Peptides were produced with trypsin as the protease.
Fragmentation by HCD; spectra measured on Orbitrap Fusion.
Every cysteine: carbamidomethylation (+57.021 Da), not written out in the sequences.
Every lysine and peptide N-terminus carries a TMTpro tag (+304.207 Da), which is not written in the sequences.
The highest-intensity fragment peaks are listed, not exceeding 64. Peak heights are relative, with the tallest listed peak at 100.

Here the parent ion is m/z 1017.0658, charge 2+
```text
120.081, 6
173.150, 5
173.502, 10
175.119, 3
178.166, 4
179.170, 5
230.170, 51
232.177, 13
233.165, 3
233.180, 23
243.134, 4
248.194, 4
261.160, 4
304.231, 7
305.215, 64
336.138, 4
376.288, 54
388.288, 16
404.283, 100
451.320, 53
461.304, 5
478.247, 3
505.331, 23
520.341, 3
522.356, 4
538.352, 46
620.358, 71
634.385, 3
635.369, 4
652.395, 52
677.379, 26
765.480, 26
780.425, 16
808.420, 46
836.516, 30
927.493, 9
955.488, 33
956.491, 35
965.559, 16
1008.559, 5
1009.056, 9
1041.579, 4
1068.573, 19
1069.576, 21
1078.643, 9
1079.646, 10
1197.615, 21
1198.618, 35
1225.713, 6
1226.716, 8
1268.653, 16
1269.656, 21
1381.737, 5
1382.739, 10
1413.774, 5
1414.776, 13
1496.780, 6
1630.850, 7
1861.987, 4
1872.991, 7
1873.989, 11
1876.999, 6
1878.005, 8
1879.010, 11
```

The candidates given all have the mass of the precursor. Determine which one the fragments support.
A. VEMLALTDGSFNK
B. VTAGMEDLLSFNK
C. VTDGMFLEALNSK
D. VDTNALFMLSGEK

Option C. Matched b and y ion counts: 2 for A, 3 for B, 19 for C and 4 for D.

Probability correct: 99%
Peak labels:
m/z 451.320: y1
m/z 538.352: y2
m/z 652.395: y3
m/z 765.480: y4
m/z 836.516: y5
m/z 965.559: y6
m/z 1078.643: y7
m/z 1225.713: y8
m/z 1413.774: y10
m/z 404.283: b1
m/z 505.331: b2
m/z 620.358: b3
m/z 677.379: b4
m/z 808.420: b5
m/z 955.488: b6
m/z 1068.573: b7
m/z 1197.615: b8
m/z 1268.653: b9
m/z 1381.737: b10
m/z 520.341: y2-H2O
m/z 634.385: y3-H2O
m/z 635.369: y3-NH3
m/z 376.288: a1
m/z 780.425: a5
m/z 927.493: a6
m/z 1008.559: parent-NH3++
m/z 233.165: int. FL-CO
m/z 243.134: int. LE
m/z 261.160: int. FL
m/z 336.138: int. GMF
m/z 120.081: immonium F
m/z 305.215: whole tag
m/z 956.491: b6 M+1
m/z 1009.056: parent-NH3++ M+1
m/z 1069.576: b7 M+1
m/z 1079.646: y7 M+1
m/z 1226.716: y8 M+1
m/z 1269.656: b9 M+1